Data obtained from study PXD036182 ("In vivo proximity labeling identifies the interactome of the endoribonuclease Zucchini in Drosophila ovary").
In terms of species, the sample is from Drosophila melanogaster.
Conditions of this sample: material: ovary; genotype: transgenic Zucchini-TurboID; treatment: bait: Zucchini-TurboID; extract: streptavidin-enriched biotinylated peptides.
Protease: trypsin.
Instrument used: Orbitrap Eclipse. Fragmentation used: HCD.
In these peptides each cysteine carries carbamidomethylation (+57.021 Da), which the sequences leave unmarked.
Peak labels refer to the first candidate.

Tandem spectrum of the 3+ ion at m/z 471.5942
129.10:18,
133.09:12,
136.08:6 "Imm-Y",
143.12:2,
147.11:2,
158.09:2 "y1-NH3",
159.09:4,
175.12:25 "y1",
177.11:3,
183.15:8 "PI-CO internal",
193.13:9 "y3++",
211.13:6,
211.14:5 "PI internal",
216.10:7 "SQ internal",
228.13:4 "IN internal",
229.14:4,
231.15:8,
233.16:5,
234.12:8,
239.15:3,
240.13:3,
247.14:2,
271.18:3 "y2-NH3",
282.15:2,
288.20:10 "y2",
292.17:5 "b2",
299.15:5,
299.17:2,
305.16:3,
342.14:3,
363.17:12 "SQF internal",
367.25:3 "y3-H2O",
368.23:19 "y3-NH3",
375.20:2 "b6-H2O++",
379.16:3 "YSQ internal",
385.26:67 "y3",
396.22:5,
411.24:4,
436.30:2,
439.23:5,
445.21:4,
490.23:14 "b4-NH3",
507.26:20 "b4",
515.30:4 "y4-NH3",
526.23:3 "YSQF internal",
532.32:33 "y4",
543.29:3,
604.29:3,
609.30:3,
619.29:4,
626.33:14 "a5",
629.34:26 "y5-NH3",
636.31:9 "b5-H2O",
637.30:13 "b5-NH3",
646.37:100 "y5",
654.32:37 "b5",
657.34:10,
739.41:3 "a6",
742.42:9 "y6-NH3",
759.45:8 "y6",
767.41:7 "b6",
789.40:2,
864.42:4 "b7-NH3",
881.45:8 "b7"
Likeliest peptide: KYSQFINFPIR
Posterior probability: 99%
Runners-up: none found
PTMs: none | Calculated mass: 1411.7612 Da | Mass error: -0.3 ppm | Explained intensity: 78% | Backbone bonds with an ion: 8 of 10 | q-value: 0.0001 | Order not fixed by the main ion series: K1-Y2, S3-Q4